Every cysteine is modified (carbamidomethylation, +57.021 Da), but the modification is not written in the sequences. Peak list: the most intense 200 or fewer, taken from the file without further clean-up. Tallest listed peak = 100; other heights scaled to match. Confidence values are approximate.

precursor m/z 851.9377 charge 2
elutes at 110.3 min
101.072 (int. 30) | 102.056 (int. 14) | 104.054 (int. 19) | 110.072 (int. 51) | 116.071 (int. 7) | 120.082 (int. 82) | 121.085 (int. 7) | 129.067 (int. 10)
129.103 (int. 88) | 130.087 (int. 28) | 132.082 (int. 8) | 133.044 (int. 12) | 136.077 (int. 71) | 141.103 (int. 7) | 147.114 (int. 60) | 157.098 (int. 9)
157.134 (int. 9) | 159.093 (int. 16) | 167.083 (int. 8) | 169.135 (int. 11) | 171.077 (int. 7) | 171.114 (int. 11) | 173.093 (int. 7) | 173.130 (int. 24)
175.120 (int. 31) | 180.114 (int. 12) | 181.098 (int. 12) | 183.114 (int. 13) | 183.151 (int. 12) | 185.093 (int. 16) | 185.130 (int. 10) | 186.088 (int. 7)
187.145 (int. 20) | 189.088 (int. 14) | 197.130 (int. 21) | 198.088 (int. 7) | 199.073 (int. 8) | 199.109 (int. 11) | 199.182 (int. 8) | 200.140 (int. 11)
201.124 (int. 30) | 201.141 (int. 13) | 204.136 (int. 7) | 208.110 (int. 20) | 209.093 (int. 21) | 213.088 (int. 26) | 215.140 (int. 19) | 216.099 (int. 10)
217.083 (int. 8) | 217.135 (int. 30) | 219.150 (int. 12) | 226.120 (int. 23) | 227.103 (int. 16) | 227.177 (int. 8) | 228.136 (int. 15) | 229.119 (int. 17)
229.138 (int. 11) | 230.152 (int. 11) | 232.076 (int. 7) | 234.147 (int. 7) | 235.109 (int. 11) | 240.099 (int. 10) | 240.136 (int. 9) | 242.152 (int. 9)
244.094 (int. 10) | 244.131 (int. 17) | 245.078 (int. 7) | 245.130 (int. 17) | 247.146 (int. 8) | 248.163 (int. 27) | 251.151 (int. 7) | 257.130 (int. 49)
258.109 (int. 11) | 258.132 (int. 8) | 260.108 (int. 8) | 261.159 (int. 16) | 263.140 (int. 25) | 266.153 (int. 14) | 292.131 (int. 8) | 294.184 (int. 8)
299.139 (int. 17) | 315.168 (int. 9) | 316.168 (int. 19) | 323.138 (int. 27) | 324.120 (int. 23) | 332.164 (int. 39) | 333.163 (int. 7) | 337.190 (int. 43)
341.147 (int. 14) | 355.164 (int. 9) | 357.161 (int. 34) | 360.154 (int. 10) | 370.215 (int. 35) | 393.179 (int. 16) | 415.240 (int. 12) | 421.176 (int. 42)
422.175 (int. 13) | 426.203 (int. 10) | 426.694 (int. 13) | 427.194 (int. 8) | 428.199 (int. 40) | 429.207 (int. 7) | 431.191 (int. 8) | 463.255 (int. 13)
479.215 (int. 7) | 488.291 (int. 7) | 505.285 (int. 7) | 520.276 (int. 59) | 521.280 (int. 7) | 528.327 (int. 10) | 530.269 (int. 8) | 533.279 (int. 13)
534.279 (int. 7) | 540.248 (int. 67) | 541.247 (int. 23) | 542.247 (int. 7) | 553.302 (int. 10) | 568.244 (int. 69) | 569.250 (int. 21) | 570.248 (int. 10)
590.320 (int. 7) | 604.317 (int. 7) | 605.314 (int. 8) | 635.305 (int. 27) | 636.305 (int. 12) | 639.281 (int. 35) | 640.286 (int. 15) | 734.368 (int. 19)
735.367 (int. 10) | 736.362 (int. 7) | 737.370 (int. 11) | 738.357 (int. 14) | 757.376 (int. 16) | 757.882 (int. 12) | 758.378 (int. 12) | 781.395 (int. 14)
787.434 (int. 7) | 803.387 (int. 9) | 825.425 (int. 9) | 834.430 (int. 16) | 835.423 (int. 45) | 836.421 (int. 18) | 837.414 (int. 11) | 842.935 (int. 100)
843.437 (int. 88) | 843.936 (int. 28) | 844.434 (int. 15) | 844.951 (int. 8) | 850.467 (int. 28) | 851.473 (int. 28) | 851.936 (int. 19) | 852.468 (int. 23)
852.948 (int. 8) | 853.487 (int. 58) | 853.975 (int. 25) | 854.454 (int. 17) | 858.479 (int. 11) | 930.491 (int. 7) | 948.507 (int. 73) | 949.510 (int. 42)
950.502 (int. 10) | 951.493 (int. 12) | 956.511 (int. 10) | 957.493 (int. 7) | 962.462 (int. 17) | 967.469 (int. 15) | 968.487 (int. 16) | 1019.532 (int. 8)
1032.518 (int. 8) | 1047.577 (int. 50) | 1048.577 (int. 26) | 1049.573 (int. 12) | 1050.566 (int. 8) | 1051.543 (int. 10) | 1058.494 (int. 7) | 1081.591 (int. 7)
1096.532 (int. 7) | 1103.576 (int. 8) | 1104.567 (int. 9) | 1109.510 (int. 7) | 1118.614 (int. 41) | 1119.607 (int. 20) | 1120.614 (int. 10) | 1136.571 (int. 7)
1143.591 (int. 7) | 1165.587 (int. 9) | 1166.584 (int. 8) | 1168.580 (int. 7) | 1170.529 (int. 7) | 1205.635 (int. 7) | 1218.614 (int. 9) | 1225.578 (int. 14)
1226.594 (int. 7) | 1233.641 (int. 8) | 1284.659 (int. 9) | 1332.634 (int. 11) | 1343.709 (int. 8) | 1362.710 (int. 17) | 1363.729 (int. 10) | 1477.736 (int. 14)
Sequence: QPDPFAVLTVDGSQTK
Confidence in the match: 0.99
Mods: none
Molecular formula: C75H119N19O26
Matched intensity: 47%
Bonds covered: 12 of 15
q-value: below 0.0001
Source protein: E3 ubiquitin-protein ligase (RSP5, Q59Y21)
Protein's organism: Candida albicans
Neutral mass: 1701.861 Da
Stretches of unproven order: Q1-P2, P4-F5, S13-Q14
Fragment annotation: 147.114 y1; 248.163 y2; 463.255 y4; 520.276 y5; 635.305 y6; 734.368 y7; 835.423 y8; 948.507 y9; 1047.577 y10; 1118.614 y11; 226.120 b2; 341.147 b3; 129.103 y1-H2O; 130.087 y1-NH3; 230.152 y2-H2O; 930.491 y9-H2O; 208.110 b2-H2O; 209.093 b2-NH3; 323.138 b3-H2O; 324.120 b3-NH3; 421.176 b4-NH3; 568.244 b5-NH3; 639.281 b6-NH3; 737.370 b7-H2O; 738.357 b7-NH3; 951.493 b9-H2O; 1165.587 b11-H2O; 101.072 a1; 842.935 parent-H2O(2+); 171.114 internal AV; 173.130 internal TV-CO; 183.114 internal TV-H2O; 185.093 internal PD-CO; 187.145 internal LT-CO; 197.130 internal LT-H2O; 198.088 internal SQ-H2O; 201.124 internal TV; 213.088 internal PD; 215.140 internal LT; 216.099 internal SQ; 217.135 internal PF-CO; 245.130 internal PF; 316.168 internal PFA; 415.240 internal PFAV; 120.082 imm. F; 121.085 imm. F isotope; 422.175 b4-NH3 isotope; 521.280 y5 isotope; 569.250 b5-NH3 isotope; 570.248 b5-NH3 2nd isotope; 636.305 y6 isotope; 640.286 b6-NH3 isotope; 735.367 y7 isotope; 836.421 y8 isotope; 843.437 parent-H2O(2+) isotope; 843.936 parent-H2O(2+) 2nd isotope; 844.434 parent-H2O(2+) 3rd isotope; 949.510 y9 isotope; 1048.577 y10 isotope; 1049.573 y10 2nd isotope; 1166.584 b11-H2O isotope

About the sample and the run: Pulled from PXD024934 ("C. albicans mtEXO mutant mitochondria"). organism=Candida albicans. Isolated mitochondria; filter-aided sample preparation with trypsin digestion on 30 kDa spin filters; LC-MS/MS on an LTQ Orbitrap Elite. Recorded for this sample: material: isolated mitochondria; extract: FASP trypsin digest. Cleavage enzyme: trypsin. Instrument and fragmentation method: LTQ Orbitrap Elite, HCD.